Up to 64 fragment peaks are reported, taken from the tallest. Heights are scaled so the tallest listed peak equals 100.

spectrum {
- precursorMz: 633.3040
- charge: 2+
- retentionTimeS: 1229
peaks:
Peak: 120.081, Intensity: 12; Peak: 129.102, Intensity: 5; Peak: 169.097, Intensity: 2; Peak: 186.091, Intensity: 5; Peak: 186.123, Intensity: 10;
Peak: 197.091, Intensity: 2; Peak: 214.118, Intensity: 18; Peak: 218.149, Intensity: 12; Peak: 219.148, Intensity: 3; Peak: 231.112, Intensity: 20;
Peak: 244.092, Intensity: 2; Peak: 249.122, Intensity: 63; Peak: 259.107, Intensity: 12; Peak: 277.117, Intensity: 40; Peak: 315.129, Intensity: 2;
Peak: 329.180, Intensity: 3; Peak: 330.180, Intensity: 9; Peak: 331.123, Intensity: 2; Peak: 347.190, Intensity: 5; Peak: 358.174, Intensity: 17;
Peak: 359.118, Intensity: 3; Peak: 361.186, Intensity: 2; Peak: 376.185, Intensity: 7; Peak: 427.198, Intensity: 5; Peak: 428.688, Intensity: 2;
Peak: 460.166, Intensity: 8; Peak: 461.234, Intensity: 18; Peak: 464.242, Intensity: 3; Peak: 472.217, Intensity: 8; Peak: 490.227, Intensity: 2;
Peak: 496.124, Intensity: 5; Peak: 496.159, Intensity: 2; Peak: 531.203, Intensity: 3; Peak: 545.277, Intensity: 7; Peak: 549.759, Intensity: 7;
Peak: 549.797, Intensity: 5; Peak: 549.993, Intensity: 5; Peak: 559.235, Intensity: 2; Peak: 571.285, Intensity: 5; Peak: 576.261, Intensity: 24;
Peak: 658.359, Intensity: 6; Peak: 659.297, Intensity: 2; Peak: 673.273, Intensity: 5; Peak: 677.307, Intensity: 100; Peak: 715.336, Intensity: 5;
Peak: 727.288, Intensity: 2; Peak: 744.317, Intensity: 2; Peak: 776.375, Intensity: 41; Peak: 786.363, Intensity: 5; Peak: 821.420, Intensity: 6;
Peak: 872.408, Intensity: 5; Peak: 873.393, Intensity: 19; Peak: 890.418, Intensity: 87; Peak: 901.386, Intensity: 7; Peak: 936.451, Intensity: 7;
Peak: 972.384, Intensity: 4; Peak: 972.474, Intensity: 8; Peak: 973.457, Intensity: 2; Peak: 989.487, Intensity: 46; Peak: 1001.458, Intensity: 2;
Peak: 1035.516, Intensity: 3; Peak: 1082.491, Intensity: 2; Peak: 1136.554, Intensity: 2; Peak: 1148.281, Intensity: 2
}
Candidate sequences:
1. EFVNVTDNEAK (confidence 99%)
Matched intensity: 79%
Bonds covered: 9 of 10
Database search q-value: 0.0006
From protein: 1,4-alpha-glucan branching enzyme (SS50377_14945, V6LK50)
Location: 610-620
Species: Spironucleus salmonicida
Residues the ladder does not order: A10-K11
Annotated peaks:
  120.081 F immonium
  129.102 y1-H2O
  186.123 internal VN-CO
  214.118 internal VN
  218.149 y2
  244.092 internal NE
  249.122 a2
  259.107 b2-H2O
  277.117 b2
  315.129 internal NEA
  329.180 y3-H2O
  331.123 internal TDN
  347.190 y3
  358.174 b3-H2O
  359.118 internal DNE
  361.186 internal FVN
  376.185 b3
  460.166 internal TDNE
  461.234 y4
  472.217 b4-H2O
  490.227 b4
  559.235 y5-NH3
  571.285 b5-H2O
  576.261 y5
  659.297 y6-H2O
  677.307 y6
  776.375 y7
  872.408 y8-H2O
  873.393 y8-NH3
  890.418 y8
  989.487 y9
  1136.554 y10

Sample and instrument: The sample is from Spironucleus salmonicida. Sample details: extract: native anti-HA co-immunoprecipitation eluate. Digestion enzyme: trypsin. Instrument for these spectra: Orbitrap Fusion Lumos.